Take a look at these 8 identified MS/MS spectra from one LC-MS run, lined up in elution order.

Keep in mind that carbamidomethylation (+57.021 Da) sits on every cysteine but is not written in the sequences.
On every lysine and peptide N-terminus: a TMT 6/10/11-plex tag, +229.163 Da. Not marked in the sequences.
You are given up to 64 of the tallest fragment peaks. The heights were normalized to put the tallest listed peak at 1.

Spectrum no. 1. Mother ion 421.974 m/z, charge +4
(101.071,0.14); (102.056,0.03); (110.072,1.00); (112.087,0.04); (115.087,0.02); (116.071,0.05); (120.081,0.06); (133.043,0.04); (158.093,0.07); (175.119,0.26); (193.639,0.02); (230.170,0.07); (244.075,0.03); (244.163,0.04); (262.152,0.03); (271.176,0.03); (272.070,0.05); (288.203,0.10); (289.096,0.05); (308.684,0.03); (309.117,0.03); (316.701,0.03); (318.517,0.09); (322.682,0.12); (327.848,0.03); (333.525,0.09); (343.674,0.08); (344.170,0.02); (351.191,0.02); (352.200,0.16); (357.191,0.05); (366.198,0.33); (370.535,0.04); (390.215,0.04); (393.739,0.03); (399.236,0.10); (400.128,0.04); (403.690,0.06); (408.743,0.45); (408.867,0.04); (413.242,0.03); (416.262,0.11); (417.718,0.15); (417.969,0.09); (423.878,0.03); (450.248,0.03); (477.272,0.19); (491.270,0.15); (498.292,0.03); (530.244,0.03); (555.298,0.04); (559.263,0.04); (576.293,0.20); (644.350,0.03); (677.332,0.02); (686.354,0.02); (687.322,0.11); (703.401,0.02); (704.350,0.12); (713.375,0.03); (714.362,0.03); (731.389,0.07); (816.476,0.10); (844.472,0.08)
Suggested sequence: REESIHQCQLR
Probability correct: 0.99
Other possibilities: none found
Mods: only the fixed ones
Fragment annotation: 110.072 -> H immonium, 366.198 -> b4^2, 175.119 -> y1, 576.293 -> y4, 417.718 -> p-NH3^4, 491.270 -> b6^2, 101.071 -> Q immonium, 704.350 -> y5, 322.682 -> b3^2, 416.262 -> y3, 687.322 -> y5-NH3, 399.236 -> y3-NH3, 816.476 -> a5, 288.203 -> y2, 417.969 -> p-NH3^4 13C, 844.472 -> b5, 731.389 -> b4, 158.093 -> y1-NH3, 230.170 -> whole tag, 289.096 -> int(QC), 357.191 -> b4-H2O^2, 133.043 -> C(cam) immonium, 559.263 -> y4-NH3, 370.535 -> b7^3, 555.298 -> b7^2, 112.087 -> R-NH3 immonium, 271.176 -> y2-NH3, 714.362 -> b4-NH3, 423.878 -> b8^3, 327.848 -> b6^3, 498.292 -> b2-NH3, 713.375 -> b4-H2O, 102.056 -> E immonium, 644.350 -> b3, 193.639 -> b1^2

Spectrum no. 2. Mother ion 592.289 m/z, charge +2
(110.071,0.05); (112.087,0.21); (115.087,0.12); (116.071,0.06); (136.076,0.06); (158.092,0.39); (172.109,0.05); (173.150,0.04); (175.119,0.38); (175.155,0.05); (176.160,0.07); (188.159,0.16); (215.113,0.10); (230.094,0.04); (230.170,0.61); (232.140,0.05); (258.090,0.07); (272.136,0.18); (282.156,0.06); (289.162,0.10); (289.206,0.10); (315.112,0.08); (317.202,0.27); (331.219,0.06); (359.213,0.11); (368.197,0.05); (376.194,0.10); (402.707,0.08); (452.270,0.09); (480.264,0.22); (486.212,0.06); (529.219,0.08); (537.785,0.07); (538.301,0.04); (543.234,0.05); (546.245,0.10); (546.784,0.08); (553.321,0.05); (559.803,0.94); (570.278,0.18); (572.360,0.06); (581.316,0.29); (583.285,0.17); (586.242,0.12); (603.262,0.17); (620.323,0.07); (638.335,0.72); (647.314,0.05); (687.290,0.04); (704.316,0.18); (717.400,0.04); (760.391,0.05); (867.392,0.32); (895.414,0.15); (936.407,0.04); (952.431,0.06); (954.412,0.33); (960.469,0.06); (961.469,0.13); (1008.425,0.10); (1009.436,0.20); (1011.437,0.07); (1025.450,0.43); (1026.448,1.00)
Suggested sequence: SYTGPCGGR
Probability correct: 0.99
Other possibilities: none found
Mods: only the fixed ones
Fragment annotation: 638.335 -> b4, 230.170 -> whole tag, 158.092 -> y1-NH3, 175.119 -> y1, 867.392 -> y8, 581.316 -> b3, 317.202 -> b1, 480.264 -> b2, 112.087 -> R-NH3 immonium, 704.316 -> y7, 272.136 -> y3-NH3, 603.262 -> y6, 583.285 -> p-H2O^2, 895.414 -> b6, 586.242 -> y6-NH3, 289.206 -> a1, 289.162 -> y3, 215.113 -> y2-NH3, 546.245 -> y5, 452.270 -> a2, 529.219 -> y5-NH3, 315.112 -> int(GPC), 258.090 -> int(PC), 620.323 -> b4-H2O, 952.431 -> b7, 136.076 -> Y immonium, 553.321 -> a3, 232.140 -> y2, 230.094 -> int(PC-CO), 687.290 -> y7-NH3

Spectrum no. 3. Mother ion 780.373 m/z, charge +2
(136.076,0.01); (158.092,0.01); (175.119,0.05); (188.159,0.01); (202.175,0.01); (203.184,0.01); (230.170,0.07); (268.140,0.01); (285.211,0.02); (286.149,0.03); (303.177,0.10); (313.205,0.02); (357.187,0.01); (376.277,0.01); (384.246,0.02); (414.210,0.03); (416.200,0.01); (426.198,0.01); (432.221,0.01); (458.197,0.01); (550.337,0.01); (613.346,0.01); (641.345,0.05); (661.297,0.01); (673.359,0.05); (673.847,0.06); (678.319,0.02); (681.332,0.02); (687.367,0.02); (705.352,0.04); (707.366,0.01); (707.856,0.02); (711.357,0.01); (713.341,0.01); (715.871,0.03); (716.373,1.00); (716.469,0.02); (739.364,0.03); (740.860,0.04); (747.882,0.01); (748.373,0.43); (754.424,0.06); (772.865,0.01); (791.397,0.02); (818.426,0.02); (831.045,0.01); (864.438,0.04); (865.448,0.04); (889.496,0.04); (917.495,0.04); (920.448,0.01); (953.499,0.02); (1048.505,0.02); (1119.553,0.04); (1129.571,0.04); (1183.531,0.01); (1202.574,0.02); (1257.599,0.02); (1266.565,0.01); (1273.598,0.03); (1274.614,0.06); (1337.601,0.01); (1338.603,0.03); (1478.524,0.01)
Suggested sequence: M(+15.99)AQELYM(+15.99)EQR
Probability correct: 0.90
Other possibilities: none found
Mods: oxidation on M1 and oxidation on M7
Fragment annotation: 748.373 -> p-CH4SO^2, 303.177 -> y2, 230.170 -> whole tag, 754.424 -> b5-CH4SO, 175.119 -> y1, 641.345 -> b4-CH4SO, 705.352 -> b4, 917.495 -> b6-CH4SO, 414.210 -> y3-H2O, 286.149 -> y2-NH3, 818.426 -> b5, 384.246 -> b2-CH4SO, 1048.505 -> y8-CH4SO, 678.319 -> y5-CH4SO, 1183.531 -> y9, 920.448 -> y7-CH4SO, 136.076 -> Y immonium, 432.221 -> y3, 158.092 -> y1-NH3

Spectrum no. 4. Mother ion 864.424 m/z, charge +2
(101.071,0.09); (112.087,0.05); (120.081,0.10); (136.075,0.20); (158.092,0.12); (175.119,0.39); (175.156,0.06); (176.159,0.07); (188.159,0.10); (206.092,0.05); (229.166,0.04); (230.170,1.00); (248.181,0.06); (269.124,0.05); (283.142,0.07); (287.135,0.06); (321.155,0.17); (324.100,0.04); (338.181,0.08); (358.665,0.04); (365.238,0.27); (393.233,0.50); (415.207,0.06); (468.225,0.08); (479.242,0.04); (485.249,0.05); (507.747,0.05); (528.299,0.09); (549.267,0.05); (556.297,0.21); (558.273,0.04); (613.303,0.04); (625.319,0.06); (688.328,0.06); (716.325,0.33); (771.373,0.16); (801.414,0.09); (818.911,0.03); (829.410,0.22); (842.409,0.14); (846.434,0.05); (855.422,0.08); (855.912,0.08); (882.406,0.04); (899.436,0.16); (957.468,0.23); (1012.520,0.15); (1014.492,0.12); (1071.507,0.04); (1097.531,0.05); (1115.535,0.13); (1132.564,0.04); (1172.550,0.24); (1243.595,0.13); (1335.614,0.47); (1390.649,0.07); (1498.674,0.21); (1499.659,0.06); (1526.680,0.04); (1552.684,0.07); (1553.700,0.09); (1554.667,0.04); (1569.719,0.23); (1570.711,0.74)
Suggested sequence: YYCLQGTQFYR
Probability correct: 0.99
Other possibilities: none found
Mods: only the fixed ones
Fragment annotation: 230.170 -> whole tag, 393.233 -> b1, 1335.614 -> y10, 175.119 -> y1, 716.325 -> b3, 365.238 -> a1, 1172.550 -> y9, 957.468 -> b5, 829.410 -> b4, 556.297 -> b2, 136.075 -> Y immonium, 321.155 -> y2-NH3, 899.436 -> y7, 771.373 -> y6, 1012.520 -> y8, 1243.595 -> b8, 1115.535 -> b7, 158.092 -> y1-NH3, 1014.492 -> b6, 120.081 -> F immonium, 801.414 -> a4, 101.071 -> Q immonium, 528.299 -> a2, 855.422 -> p-H2O^2, 468.225 -> y3-NH3, 338.181 -> y2, 855.912 -> p-NH3^2, 688.328 -> a3, 287.135 -> int(QGT), 485.249 -> y3, 1097.531 -> b7-H2O, 112.087 -> R-NH3 immonium, 269.124 -> int(QGT-H2O), 613.303 -> y4, 324.100 -> int(YC), 882.406 -> y7-NH3

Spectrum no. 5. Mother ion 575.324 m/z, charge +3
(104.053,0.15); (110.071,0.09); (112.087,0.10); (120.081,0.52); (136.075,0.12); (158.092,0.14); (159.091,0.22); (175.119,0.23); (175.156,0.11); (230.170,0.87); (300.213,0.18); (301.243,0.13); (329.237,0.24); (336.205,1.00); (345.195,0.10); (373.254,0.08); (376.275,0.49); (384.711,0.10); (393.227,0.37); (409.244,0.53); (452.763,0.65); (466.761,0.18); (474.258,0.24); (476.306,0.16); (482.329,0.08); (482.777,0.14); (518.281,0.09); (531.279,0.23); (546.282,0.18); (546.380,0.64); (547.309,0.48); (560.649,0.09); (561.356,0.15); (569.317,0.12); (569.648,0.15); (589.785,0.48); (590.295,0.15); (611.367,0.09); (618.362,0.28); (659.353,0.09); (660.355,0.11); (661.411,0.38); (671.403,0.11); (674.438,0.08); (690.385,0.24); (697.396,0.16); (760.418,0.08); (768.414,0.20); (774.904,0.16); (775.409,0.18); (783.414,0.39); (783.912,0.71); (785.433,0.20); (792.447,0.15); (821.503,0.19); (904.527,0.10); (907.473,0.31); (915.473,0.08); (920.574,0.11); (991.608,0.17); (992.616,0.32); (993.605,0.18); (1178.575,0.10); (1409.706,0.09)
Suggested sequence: RIGDNFMDGLK
Probability correct: 0.99
Other possibilities: none found
Mods: only the fixed ones
Fragment annotation: 336.205 -> b4^2, 230.170 -> whole tag, 546.380 -> y3, 120.081 -> F immonium, 376.275 -> y1, 661.411 -> y4, 393.227 -> b5^2, 768.414 -> b5-NH3, 466.761 -> b6^2, 104.053 -> M immonium, 792.447 -> y5, 569.648 -> p-NH3^3, 569.317 -> p-H2O^3, 671.403 -> b4, 384.711 -> b5-NH3^2, 112.087 -> R-NH3 immonium, 1178.575 -> b8, 518.281 -> y7-H2O^2, 482.329 -> b2-NH3

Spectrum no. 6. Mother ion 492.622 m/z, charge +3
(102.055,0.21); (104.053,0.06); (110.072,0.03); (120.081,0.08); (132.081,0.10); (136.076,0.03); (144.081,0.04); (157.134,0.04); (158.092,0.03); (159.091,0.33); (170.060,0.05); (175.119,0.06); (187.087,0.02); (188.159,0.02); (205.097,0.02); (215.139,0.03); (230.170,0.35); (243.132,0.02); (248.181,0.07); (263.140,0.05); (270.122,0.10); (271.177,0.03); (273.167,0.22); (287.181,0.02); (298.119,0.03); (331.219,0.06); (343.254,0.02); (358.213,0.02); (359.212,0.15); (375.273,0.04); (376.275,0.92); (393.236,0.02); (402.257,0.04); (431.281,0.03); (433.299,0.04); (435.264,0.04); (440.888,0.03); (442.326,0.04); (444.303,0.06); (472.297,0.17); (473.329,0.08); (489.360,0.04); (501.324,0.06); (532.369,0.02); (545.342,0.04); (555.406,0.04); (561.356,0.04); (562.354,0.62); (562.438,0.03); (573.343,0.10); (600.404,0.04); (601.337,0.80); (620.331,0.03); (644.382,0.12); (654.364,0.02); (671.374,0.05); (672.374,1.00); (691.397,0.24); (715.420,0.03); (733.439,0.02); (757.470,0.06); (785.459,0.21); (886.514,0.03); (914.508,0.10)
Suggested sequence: ELEALEWK
Probability correct: 0.99
Other possibilities: none found
Mods: only the fixed ones
Fragment annotation: 672.374 -> b4, 376.275 -> y1, 601.337 -> b3, 562.354 -> y2, 230.170 -> whole tag, 159.091 -> W immonium, 691.397 -> y3, 273.167 -> y2-NH3^2, 102.055 -> E immonium, 785.459 -> b5, 472.297 -> b2, 359.212 -> b1, 644.382 -> a4, 914.508 -> b6, 573.343 -> a3, 331.219 -> a1, 444.303 -> a2, 215.139 -> int(LE-CO), 654.364 -> b4-H2O, 243.132 -> int(LE)

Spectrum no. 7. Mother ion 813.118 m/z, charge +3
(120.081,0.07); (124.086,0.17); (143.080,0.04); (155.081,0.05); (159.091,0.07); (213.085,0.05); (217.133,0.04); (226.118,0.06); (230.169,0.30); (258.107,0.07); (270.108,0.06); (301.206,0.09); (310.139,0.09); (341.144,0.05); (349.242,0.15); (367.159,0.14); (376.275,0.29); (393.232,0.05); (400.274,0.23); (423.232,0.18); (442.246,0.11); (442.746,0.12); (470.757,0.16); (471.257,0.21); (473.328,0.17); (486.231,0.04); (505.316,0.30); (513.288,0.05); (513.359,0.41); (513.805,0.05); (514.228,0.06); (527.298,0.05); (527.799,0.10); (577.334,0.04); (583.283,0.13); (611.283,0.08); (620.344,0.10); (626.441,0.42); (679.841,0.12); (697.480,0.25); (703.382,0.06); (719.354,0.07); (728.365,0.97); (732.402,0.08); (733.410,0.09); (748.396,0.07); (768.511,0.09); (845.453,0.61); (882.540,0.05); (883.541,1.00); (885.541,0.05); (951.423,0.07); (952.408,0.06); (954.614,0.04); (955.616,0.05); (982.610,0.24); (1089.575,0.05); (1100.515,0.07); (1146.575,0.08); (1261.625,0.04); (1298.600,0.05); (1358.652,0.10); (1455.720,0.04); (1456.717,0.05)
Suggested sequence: AVLIAADVPPDGPFPQDEK
Probability correct: 0.99
Other possibilities: none found
Mods: only the fixed ones
Fragment annotation: 883.541 -> b7, 728.365 -> y11^2, 845.453 -> y5, 626.441 -> b4, 513.359 -> b3, 505.316 -> y2, 230.169 -> whole tag, 376.275 -> y1, 697.480 -> b5, 982.610 -> b8, 400.274 -> b2, 423.232 -> y5^2, 367.159 -> int(PPDG), 679.841 -> y10^2, 620.344 -> y3, 768.511 -> b6, 310.139 -> int(PPD), 301.206 -> b1, 611.283 -> int(PPDGPF), 120.081 -> F immonium, 748.396 -> y4, 719.354 -> y11-H2O^2, 258.107 -> int(AAD), 270.108 -> int(PDG), 514.228 -> int(PDGPF), 226.118 -> int(PQ), 1089.575 -> y7, 213.085 -> int(PD), 1456.717 -> y11 13C, 155.081 -> int(GP), 341.144 -> int(PQD), 1261.625 -> y9, 954.614 -> a8, 143.080 -> int(AA), 1455.720 -> y11

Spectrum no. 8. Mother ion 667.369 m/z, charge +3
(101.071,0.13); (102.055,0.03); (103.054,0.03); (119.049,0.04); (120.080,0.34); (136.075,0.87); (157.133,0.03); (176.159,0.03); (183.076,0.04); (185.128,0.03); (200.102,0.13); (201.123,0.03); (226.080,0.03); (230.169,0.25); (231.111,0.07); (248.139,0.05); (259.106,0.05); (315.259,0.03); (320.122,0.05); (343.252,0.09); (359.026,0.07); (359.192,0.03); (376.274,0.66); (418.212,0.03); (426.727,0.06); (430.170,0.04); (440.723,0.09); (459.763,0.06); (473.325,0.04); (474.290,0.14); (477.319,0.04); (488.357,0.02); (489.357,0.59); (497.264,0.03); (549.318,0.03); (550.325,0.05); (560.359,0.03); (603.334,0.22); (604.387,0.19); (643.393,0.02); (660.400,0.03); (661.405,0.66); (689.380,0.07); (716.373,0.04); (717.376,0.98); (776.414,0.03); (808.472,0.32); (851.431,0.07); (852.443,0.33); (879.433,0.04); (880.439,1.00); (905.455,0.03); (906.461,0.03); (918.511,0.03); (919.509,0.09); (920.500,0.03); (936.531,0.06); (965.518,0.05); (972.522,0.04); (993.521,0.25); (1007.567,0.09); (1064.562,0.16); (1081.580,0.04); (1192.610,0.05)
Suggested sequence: LMENYLAQFGDIK
Probability correct: 0.99
Other possibilities: none found
Mods: only the fixed ones
Fragment annotation: 880.439 -> b5, 717.376 -> b4, 136.075 -> Y immonium, 376.274 -> y1, 661.405 -> y4, 489.357 -> y2, 120.080 -> F immonium, 852.443 -> a5, 808.472 -> y5, 230.169 -> whole tag, 993.521 -> b6, 603.334 -> b3, 604.387 -> y3, 1064.562 -> b7, 474.290 -> b2, 200.102 -> int(AQ), 101.071 -> Q immonium, 343.252 -> b1, 919.509 -> y6-NH3, 1007.567 -> y7, 689.380 -> a4, 936.531 -> y6, 459.763 -> y6-H2O^2, 320.122 -> int(FGD), 1192.610 -> b8, 315.259 -> a1, 102.055 -> E immonium, 157.133 -> int(LA-CO), 185.128 -> int(LA), 918.511 -> y6-H2O, 643.393 -> y4-H2O

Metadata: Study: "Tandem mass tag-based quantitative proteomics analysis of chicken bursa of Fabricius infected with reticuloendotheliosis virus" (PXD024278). The origin of the sample is Gallus gallus. Conditions of this sample: strain: specific-pathogen-free chicken; material: bursa of Fabricius; fraction: 8. The digestion used trypsin. The fragmentation method was HCD, and the measurements were made on Q Exactive Plus.